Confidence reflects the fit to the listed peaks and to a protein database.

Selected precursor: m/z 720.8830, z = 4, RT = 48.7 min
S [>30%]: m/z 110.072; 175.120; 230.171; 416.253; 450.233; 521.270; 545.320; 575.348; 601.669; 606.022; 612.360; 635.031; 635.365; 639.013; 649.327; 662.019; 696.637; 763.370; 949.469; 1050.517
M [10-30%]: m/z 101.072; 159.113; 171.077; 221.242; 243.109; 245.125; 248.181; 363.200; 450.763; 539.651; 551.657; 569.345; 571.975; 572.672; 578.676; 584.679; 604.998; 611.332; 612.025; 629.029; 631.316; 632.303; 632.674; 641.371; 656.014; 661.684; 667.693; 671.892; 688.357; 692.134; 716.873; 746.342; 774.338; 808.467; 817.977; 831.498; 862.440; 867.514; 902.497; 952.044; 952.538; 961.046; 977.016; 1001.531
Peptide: (tmt)-K(tmt)EDS(ph)K(tmt)TSTSVTSVNQASTSR (55%); (tmt)-K(tmt)EDSK(tmt)TS(ph)TSVTSVNQASTSR (15%); (tmt)-K(tmt)EDSK(tmt)TSTS(ph)VTSVNQASTSR (10%); (tmt)-K(tmt)EDSK(tmt)T(ph)STSVTSVNQASTSR (10%)
Source protein: Gamma-aminobutyric acid type B receptor subunit 2 (Gabbr2, Q80T41); Residues: 767-786; Precursor neutral mass: 2879.503 Da
Interpreted peaks (top candidate): {"imm(Q)": 101.072, "y1": 175.120, "intact tag": 230.171, "y2-NH3": 245.125, "y3": 363.200, "b3++": 416.253, "y4": 450.233, "b4-H3PO4++": 450.763, "y5": 521.270, "y6-H2O": 631.316, "y6-NH3": 632.303, "y6": 649.327, "y7-NH3": 746.342, "y7": 763.370, "b3": 831.498, "y8": 862.440, "y9": 949.469, "b12-H3PO4++": 961.046, "b12-NH3++": 1001.531, "y10": 1050.517}

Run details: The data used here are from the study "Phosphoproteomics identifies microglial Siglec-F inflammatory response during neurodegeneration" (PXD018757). The sample material stems from Mus musculus. The sample: method: TMT labelled, phosphopeptide enrichment, LC-MS/MS. Proteins were subjected to digestion with trypsin. Fragmentation type: HCD.